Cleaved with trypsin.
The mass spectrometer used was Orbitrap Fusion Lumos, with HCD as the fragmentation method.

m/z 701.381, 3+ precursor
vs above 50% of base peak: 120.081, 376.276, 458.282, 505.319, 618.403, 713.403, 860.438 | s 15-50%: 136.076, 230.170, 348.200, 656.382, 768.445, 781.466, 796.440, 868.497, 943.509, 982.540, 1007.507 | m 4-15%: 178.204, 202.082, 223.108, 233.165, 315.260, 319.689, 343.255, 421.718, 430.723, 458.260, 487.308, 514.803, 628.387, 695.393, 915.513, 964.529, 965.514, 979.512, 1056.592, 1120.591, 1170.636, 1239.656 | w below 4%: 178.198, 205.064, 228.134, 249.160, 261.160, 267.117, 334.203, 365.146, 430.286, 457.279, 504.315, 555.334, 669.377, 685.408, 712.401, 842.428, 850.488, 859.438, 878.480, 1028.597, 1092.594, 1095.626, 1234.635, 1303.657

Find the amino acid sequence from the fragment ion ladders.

Given a precursor m/z of 701.381 and a charge of 3+, the neutral mass equals 2101.121 Da.

The y series goes from the C-terminus, and its starting value is water plus a proton (19.018):
y1 376.276: +357.258 = K(+229.16)
y2 505.319: +129.043 = E
y3 618.403: +113.084 = L/I
y4 781.466: +163.063 = Y
y5 868.497: +87.031 = S
y6 982.540: +114.043 = N
y7 1095.626: +113.086 = L/I
Taking the last y ion from MH+ leaves 1006.50 = a stretch of undetermined residues

Take a proton (1.007) as the start and read the b series from the N-terminus:
b1 343.255: +342.248 = L/I with the terminal +229.16
b2 458.282: +115.027 = D
b3 555.334: +97.052 = P
b4 656.382: +101.048 = T
b5 713.403: +57.021 = G
b6 860.438: +147.035 = M(+15.99)
b7 1007.507: +147.069 = F
b8 1120.591: +113.084 = L/I
b9 1234.635: +114.044 = N

Match = [+229.1629]-LDPTGM[+15.9949]FLNSYLEK[+229.1629], mass (calc.) = 2101.117 Da. The steps do not tell L from I, so the letters chosen there are not shown by the ladders.

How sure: 0.99
Ion assignments: 860.44 b6+, 713.40 b5+, 505.32 y2+, 618.40 y3+, 458.28 b2+, 376.28 y1+, 120.08 imm(F), 1007.51 b7+, 796.44 b6-CH4SO+, 781.47 y4+, 982.54 y6+, 868.50 y5+, 230.17 intact tag, 943.51 b7-CH4SO+, 656.38 b4+, 136.08 imm(Y), 979.51 a7+, 965.51 y6-NH3+, 1120.59 b8+, 1056.59 b8-CH4SO+, 487.31 y2-H2O+, 202.08 int(NS), 343.26 b1+, 628.39 a4+, 233.17 int(FL-CO), 695.39 b5-H2O+, 964.53 y6-H2O+, 1170.64 b9-CH4SO+, 315.26 a1+, 850.49 y5-H2O+, 1303.66 b10-H2O+, 685.41 a5+, 430.29 a2+, 1234.64 b9+, 228.13 int(LN), 205.06 int(GM[+15.9949]), 365.15 int(NSY), 1092.59 a8+, 1095.63 y7+, 555.33 b3+, 261.16 int(FL), 842.43 b6-H2O+